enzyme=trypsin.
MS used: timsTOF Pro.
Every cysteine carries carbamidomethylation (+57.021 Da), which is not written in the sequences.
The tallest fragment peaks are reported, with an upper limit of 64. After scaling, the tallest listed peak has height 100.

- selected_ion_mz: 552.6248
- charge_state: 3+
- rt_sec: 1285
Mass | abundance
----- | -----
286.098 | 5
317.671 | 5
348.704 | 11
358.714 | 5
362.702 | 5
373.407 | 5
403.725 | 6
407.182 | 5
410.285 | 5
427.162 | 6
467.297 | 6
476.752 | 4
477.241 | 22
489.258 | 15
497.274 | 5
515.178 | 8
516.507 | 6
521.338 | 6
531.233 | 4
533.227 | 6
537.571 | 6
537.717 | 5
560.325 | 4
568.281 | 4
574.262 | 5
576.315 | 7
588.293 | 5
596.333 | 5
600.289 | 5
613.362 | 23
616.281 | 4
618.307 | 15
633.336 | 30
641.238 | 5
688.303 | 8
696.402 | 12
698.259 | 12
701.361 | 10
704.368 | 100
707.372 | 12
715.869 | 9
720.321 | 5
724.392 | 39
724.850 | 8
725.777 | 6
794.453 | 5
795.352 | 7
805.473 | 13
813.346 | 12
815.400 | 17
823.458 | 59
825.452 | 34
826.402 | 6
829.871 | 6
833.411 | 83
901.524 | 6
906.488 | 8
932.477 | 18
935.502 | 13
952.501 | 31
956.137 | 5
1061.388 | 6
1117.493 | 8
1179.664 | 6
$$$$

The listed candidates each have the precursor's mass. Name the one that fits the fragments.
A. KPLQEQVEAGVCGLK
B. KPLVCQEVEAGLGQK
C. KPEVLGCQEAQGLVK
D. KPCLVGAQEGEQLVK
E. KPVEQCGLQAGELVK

A = KPLQEQVEAGVCGLK. Matched ions (b and y): 14 for A, 1 for B, 1 for C, 1 for D and 1 for E.

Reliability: 0.99
Annotation: y4 = 477.24, y5 = 576.32, y6 = 633.34, y7 = 704.37, y8 = 833.41, y9 = 932.48, y13++ = 715.87, b4 = 467.30, b5 = 596.33, b6 = 724.39, b6++ = 362.70, b7 = 823.46, b8 = 952.50, b8++ = 476.75, y8-H2O = 815.40, b6-NH3 = 707.37, b7-NH3++ = 403.73, a6 = 696.40